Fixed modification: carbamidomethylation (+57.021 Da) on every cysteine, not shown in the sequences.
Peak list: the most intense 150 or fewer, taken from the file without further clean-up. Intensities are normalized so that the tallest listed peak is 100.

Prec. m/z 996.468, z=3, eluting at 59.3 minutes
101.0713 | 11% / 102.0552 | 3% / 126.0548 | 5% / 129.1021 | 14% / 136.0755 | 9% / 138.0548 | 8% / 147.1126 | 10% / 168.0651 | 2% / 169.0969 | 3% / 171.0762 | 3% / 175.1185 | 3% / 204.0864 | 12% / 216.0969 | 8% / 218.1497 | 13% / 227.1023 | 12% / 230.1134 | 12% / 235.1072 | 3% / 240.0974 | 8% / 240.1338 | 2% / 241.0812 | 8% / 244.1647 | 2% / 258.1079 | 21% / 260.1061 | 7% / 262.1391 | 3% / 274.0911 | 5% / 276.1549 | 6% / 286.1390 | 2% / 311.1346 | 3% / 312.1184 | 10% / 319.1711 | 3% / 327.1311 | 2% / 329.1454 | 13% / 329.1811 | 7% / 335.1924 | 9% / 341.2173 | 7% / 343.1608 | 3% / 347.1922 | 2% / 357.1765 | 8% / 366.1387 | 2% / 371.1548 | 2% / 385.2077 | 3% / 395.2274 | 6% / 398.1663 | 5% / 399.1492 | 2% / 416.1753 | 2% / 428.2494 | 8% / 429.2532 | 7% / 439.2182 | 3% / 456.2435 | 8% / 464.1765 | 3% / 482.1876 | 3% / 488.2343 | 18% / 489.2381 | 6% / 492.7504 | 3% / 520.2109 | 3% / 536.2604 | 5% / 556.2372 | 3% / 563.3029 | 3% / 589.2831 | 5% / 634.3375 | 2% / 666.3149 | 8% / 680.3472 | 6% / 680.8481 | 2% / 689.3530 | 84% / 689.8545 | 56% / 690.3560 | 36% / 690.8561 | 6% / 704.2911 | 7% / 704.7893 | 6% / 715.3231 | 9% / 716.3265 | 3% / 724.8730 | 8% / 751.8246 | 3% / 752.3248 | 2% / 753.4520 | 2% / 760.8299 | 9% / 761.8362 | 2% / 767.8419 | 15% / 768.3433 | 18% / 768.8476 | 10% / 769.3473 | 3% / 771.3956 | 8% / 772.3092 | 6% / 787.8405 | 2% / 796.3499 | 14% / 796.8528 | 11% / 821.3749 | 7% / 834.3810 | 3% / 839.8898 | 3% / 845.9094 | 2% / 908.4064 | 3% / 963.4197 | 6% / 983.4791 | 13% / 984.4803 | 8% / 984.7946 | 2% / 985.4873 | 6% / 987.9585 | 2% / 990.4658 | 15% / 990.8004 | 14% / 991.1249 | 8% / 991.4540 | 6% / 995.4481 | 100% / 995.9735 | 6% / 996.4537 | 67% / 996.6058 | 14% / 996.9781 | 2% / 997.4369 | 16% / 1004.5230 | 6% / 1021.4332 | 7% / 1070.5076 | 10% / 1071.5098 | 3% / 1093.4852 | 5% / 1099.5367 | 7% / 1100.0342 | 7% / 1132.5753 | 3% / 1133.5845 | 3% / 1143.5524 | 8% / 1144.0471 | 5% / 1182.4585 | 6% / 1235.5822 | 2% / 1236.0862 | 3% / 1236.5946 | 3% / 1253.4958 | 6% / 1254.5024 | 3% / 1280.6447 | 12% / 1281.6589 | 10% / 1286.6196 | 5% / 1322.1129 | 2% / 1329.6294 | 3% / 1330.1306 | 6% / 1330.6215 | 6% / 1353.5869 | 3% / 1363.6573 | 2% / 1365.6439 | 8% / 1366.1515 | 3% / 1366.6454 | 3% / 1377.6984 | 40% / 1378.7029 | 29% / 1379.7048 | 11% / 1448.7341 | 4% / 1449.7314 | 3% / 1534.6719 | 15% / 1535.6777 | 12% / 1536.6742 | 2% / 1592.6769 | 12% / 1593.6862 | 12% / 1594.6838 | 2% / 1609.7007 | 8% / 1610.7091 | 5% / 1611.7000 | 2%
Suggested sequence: QEASTGQ[Deamidated]SPEDHASLAPPLSPDHSSLEAK
Certainty: fair
Runners-up: QEASTGQSPEDHASLAPPLSPDHSSLEAK via the M+1 peak (speculative)
A deamidated peptide is hard to tell from a heavier isotope of the unmodified one.
Explained peaks for the first candidate: 101.0713 a(1); 102.0552 E immonium; 129.1021 y(1)-18; 147.1126 y(1); 169.0969 int(AP); 218.1497 y(2); 227.1023 int(PE); 230.1134 a(2); 240.0974 b(2)-18; 241.0812 b(2)-17; 258.1079 b(2); 311.1346 b(3)-18; 312.1184 b(3)-17; 329.1454 b(3); 329.1811 y(3)-18; 347.1922 y(3); 371.1548 int(GQ[Deamidated]SP); 395.2274 int(PPLS); 398.1663 b(4)-18; 399.1492 b(4)-17; 416.1753 b(4); 556.2372 b(6)-18; 634.3375 y(6); 680.3472 y(13)-18(2+); 680.8481 y(13)-18(2+) isotope; 689.3530 y(13)(2+); 689.8545 y(13)(2+) isotope; 690.3560 y(13)(2+) 2nd isotope; 690.8561 y(13)(2+) 3rd isotope; 724.8730 y(14)(2+); 771.3956 y(7); 772.3092 b(8)-18; 983.4791 y(9); 984.4803 y(9) isotope; 985.4873 y(9) 2nd isotope; 990.4658 p-18(3+); 990.8004 p-18(3+) isotope; 1070.5076 y(10); 1071.5098 y(10) isotope; 1099.5367 y(21)(2+); 1100.0342 y(21)(2+) isotope; 1280.6447 y(12); 1281.6589 y(12) isotope; 1286.6196 y(25)(2+); 1330.1306 y(26)(2+); 1330.6215 y(26)(2+) isotope; 1365.6439 y(27)(2+); 1366.1515 y(27)(2+) isotope; 1366.6454 y(27)(2+) 2nd isotope; 1377.6984 y(13); 1378.7029 y(13) isotope; 1379.7048 y(13) 2nd isotope; 1448.7341 y(14); 1449.7314 y(14) isotope; 1592.6769 b(16)-18; 1593.6862 b(16)-18 isotope; 1594.6838 b(16)-18 2nd isotope

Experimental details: Source species: Homo sapiens. Sample conditions: method: strong cation exchange fractionation; extract: strong cation exchange peptide fraction; fraction: SCX fraction 3. Digested with trypsin. Note that fragmentation was by HCD.